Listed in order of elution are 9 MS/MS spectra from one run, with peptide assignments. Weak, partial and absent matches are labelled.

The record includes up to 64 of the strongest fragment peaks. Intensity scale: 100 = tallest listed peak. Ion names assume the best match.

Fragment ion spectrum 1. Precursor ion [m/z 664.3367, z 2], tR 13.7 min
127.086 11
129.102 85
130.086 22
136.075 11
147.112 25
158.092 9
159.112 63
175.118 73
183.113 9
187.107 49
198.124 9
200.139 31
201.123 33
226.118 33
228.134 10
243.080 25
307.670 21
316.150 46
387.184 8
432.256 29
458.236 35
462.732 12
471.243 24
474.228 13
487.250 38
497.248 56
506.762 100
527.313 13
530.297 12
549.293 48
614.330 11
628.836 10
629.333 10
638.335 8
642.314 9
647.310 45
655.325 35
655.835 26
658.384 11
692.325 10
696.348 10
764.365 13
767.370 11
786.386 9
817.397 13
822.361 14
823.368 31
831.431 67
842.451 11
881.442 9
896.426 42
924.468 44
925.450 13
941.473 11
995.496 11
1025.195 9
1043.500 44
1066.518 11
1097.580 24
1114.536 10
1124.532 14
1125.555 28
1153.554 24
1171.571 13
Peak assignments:
175.118	y1
458.236	y4
614.330	y5
941.473	y8
471.243	y8²⁺
506.762	y9²⁺
187.107	b2
316.150	b3
387.184	b4
1153.554	b11
158.092	y1-NH3
462.732	y8-NH3²⁺
995.496	y9-NH3
1124.532	y10-NH3
159.112	a2
1125.555	a11
655.325	parent-H2O²⁺
Best candidate: SVEAPTERPGER - 75% or another sequence or form - 25%

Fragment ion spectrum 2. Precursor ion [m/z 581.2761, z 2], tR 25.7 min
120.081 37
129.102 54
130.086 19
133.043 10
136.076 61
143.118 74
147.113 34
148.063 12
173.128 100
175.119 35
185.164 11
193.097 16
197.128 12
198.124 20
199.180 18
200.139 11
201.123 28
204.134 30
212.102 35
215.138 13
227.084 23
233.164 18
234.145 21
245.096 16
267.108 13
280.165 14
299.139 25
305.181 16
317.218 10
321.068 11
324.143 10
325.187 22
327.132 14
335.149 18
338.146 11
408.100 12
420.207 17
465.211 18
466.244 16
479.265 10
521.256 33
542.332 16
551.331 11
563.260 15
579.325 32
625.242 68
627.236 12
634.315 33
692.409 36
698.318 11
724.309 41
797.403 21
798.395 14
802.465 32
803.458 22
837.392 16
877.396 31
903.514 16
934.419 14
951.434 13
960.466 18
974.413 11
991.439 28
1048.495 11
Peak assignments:
175.119	y1
335.149	y2
563.260	y4
877.396	y7
991.439	y8
974.413	y8-NH3
143.118	a1
133.043	immonium C(cam)
Best candidate: [+57.0215]-INGWAVEC[+57.0215]R - 40% or another sequence or form - 60%

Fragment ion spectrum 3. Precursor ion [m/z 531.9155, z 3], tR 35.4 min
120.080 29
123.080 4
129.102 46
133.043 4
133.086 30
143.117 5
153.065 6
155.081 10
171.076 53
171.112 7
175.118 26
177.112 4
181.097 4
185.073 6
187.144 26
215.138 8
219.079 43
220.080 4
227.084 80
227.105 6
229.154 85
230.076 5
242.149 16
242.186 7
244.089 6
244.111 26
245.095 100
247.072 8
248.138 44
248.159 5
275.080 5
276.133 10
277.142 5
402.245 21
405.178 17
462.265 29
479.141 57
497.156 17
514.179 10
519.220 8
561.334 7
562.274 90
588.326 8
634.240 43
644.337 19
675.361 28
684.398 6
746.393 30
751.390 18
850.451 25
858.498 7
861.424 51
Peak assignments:
175.118	y1
402.245	y3
562.274	y4
675.361	y5
746.393	y6
861.424	y7
276.133	b2
405.178	b3
519.220	b4
634.240	b5
248.138	a2
120.080	immonium F
133.043	immonium C(cam)
Best candidate: [+57.0215]-AFENDVDALC[+57.0215]NLR - 75% or another sequence or form - 25%

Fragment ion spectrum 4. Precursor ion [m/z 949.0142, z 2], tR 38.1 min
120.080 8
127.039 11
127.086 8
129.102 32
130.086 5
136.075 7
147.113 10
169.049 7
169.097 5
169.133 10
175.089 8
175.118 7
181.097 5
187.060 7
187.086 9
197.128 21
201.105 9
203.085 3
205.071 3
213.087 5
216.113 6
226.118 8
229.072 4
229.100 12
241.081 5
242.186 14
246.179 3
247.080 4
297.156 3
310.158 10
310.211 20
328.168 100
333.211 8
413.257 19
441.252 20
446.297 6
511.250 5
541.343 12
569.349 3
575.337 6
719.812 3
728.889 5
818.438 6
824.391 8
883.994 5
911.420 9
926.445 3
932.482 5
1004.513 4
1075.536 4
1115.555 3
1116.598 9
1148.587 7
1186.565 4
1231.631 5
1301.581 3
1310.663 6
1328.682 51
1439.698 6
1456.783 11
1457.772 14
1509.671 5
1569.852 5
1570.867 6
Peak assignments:
147.113	y1
246.179	y2
333.211	y3
446.297	y4
818.438	y6
932.482	y7
1116.598	y9
1231.631	y10
1328.682	y11
1456.783	y12
728.889	y12²⁺
1569.852	y13
229.100	b2
328.168	b3
441.252	b4
569.349	b5
129.102	y1-H2O
130.086	y1-NH3
1310.663	y11-H2O
310.158	b3-H2O
201.105	a2
413.257	a4
169.133	int. PV-CO
197.128	int. PV
213.087	int. PD
242.186	int. IK
310.211	int. PVI
511.250	int. PDIAN
1570.867	y13+i
Best candidate: MPVIKPDIANWE[+57.0215]LSVK - 55% or another sequence or form - 45%

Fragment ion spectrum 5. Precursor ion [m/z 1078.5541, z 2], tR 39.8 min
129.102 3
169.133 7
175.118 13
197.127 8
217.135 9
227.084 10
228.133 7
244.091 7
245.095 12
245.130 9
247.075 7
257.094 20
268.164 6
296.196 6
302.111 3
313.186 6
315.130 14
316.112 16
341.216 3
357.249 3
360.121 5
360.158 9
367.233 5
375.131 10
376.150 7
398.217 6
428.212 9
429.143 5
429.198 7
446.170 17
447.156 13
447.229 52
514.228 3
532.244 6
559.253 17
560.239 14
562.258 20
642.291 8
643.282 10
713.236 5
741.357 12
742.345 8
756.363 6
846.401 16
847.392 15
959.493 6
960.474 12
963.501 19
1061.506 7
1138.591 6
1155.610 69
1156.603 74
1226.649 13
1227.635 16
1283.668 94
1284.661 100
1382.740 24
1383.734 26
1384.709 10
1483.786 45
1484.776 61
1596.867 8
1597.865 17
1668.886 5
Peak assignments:
175.118	y1
447.229	y5
562.258	y6
847.392	y9
960.474	y10
1156.603	y12
1227.635	y13
1284.661	y14
1383.734	y15
1484.776	y16
1597.865	y17
1668.886	y18
245.130	b2
360.158	b3
559.253	b5
1138.591	y12-H2O
756.363	b7-NH3
217.135	a2
169.133	int. PV-CO
197.127	int. PV
228.133	int. VGA
244.091	int. DQ
247.075	int. MD
268.164	int. APV
313.186	int. QAI
315.130	int. DQA
367.233	int. PVIG
375.131	int. MDQ
428.212	int. DQAI
446.170	int. MDQA
Best candidate: IMDQAITVGAPVIGLN[+0.9840]DSGGAR - 40% or IMDQ[+0.9840]AITVGAPVIGLNDSGGAR - 35% or another sequence or form - 25%

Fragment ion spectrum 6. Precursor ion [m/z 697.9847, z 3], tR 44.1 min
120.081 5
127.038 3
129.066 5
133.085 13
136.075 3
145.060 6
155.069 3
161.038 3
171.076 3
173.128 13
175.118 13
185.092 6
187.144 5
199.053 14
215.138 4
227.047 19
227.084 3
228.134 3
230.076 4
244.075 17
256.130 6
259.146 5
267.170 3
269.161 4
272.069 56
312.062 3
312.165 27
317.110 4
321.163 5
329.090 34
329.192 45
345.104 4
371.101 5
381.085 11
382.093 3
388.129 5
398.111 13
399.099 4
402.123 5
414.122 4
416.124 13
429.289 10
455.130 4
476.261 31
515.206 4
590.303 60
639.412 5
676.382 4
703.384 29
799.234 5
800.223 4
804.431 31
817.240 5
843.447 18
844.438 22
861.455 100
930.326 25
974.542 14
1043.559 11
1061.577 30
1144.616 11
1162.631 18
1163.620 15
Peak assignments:
175.118	y1
329.192	y3
476.261	y4
590.303	y5
703.384	y6
804.431	y7
861.455	y8
974.542	y9
1061.577	y10
1162.631	y11
272.069	b2
329.090	b3
416.124	b4
817.240	b8
930.326	b9
312.165	y3-NH3
843.447	y8-H2O
844.438	y8-NH3
1043.559	y10-H2O
1144.616	y11-H2O
312.062	b3-NH3
398.111	b4-H2O
399.099	b4-NH3
455.130	b5-H2O
799.234	b8-H2O
800.223	b8-NH3
244.075	a2
388.129	a4
145.060	int. GS
187.144	int. LT-CO
215.138	int. LT
228.134	int. NL
230.076	int. DN
317.110	int. GSGD
345.104	int. DDN
402.123	int. GDDN
120.081	immonium F
Best candidate: C[+57.0215]Q[-17.0265]GSGDDNLTSLGTLNFPGR - 75% or another sequence or form - 25%

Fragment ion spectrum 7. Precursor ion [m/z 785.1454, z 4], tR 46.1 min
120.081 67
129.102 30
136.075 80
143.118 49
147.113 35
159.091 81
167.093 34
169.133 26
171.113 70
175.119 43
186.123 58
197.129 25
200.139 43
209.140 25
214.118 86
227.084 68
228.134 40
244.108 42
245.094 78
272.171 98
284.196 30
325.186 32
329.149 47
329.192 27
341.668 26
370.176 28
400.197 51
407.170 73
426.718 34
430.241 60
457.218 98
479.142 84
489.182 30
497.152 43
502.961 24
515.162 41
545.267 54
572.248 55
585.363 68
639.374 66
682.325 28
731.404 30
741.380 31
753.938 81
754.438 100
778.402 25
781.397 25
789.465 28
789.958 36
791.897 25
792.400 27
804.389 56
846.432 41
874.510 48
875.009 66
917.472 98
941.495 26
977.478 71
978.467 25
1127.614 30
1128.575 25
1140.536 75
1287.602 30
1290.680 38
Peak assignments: nothing assigned
Best candidate: no confident match

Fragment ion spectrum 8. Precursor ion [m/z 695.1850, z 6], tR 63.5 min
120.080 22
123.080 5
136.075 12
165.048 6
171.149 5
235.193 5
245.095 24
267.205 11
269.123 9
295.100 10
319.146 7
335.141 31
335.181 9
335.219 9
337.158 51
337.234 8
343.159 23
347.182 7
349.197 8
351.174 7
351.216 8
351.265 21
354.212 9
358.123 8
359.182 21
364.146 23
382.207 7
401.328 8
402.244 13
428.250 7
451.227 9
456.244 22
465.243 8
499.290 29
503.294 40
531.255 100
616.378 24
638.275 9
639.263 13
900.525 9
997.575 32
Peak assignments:
402.244	y4
503.294	y5
616.378	y6
900.525	y10
997.575	y11
499.290	y11²⁺
343.159	b3
456.244	b4
428.250	a4
269.123	int. PGGG
382.207	int. PGGGI
120.080	immonium F
136.075	immonium Y
Best candidate: IDNLIDPGSPFLELSQFAGYQLYDNEEVPGGGIITGIGR via the M+1 peak - 55% or another sequence or form - 45%

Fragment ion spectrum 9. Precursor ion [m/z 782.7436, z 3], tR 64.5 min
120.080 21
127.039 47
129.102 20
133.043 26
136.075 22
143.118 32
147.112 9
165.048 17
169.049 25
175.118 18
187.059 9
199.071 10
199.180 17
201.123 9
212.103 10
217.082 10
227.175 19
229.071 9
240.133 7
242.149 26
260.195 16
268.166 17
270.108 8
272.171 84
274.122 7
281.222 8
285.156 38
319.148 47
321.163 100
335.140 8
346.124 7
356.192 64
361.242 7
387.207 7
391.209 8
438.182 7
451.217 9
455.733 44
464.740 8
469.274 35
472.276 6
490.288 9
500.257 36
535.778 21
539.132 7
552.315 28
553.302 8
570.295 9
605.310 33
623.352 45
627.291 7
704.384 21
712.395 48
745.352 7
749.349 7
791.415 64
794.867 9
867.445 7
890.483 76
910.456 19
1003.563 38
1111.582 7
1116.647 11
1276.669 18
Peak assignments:
147.112	y1
260.195	y2
361.242	y3
490.288	y4
605.310	y5
704.384	y6
791.415	y7
890.483	y8
1003.563	y9
1116.647	y10
1276.669	y11
285.156	b2
356.192	b3
469.274	b4
712.395	b7
129.102	y1-H2O
472.276	y4-H2O
387.207	y7-H2O²⁺
552.315	b5-H2O
553.302	b5-NH3
623.352	b6-H2O
910.456	b9-H2O
143.118	a1
199.071	int. SE-H2O
199.180	int. LI-CO
217.082	int. SE
227.175	int. LI
274.122	int. C[+57.0215]L
346.124	int. DET
133.043	immonium C(cam)
Best candidate: [+57.0215]-INALTAASEAAC[+57.0215]LIVSVDETIK - 75% or another sequence or form - 25%

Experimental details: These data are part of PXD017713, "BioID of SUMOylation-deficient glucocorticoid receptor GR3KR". Taxon: Homo sapiens. Conditions of this sample: strain: Flp-In 293 T-REx; material: cells; genotype: BirA*-GR3KR SUMOylation-deficient glucocorticoid receptor (K277,293,703R), tetracycline-inducible; treatment: vehicle (ethanol); time: 6 h; extract: Strep-Tactin biotin pull-down. Enzymatic digestion was performed using trypsin. The peptide ions were fragmented by HCD; the mass spectrometer was LTQ Orbitrap Elite.